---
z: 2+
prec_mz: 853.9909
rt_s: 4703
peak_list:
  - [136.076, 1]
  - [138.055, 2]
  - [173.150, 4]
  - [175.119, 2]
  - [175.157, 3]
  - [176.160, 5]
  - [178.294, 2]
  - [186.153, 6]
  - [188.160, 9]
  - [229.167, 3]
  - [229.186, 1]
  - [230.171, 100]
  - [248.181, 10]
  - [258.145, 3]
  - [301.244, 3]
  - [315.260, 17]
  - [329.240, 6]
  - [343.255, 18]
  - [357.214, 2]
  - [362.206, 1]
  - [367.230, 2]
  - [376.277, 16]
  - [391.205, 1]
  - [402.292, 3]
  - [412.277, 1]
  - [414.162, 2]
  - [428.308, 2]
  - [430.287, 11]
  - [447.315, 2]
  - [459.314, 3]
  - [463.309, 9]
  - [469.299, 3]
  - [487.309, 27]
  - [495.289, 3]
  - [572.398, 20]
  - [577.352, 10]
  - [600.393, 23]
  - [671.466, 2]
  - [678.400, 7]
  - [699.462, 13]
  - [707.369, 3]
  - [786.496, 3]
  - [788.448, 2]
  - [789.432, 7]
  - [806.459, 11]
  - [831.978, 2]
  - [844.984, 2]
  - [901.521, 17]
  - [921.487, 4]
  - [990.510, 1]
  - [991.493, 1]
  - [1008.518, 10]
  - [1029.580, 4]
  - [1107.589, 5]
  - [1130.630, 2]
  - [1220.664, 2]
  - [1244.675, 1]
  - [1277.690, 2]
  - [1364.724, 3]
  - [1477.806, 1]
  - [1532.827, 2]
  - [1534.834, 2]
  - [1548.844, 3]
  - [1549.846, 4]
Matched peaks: y1+ 376.277 | y2+ 463.309 | y3+ 577.352 | y4+ 678.400 | y5+ 806.459 | y6+ 921.487 | y7+ 1008.518 | y8+ 1107.589 | y9+ 1220.664 | y10+ 1277.690 | y11+ 1364.724 | b1+ 343.255 | b2+ 430.287 | b3+ 487.309 | b4+ 600.393 | b5+ 699.462 | b6+ 786.496 | b7+ 901.521 | b8+ 1029.580 | b9+ 1130.630 | b10+ 1244.675 | y5-H2O+ 788.448 | y5-NH3+ 789.432 | y7-H2O+ 990.510 | y7-NH3+ 991.493 | b2-H2O+ 412.277 | b3-H2O+ 469.299 | a1+ 315.260 | a2+ 402.292 | a3+ 459.314 | a4+ 572.398 | a5+ 671.466 | prec-H2O++ 844.984 | internal SGI 258.145 | internal SGIV 357.214 | tag ion 230.171
Sequences that fit:
1. [+229.1629]-LSGIVSDQTNSK[+229.1629]: 0.99
Monoisotopic mass: 1705.9616 Da
Error: +3.3 ppm
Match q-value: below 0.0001
Protein: DmX-like protein 2 (Dmxl2, Q8BPN8)
Protein positions: 1198-1209
Taxon: Mus musculus
Precursor neutral mass: 1705.967 Da

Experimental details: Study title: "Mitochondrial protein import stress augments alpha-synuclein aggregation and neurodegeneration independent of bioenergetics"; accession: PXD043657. Sample origin: Mus musculus. Triton X-100 insoluble spinal cord fraction, EasyPep trypsin/Lys-C digestion, TMT labelling, pooled, high-pH reversed-phase fractionation into 8 fractions, 135 min nanoLC gradient, Orbitrap Fusion Lumos, MS2 at 50k resolution. Conditions of this sample: material: spinal cord, Triton X-100 insoluble fraction; extract: 0.5% Triton X-100 insoluble fraction. Peptides were produced with trypsin as the protease. Data were collected on Orbitrap Fusion Lumos.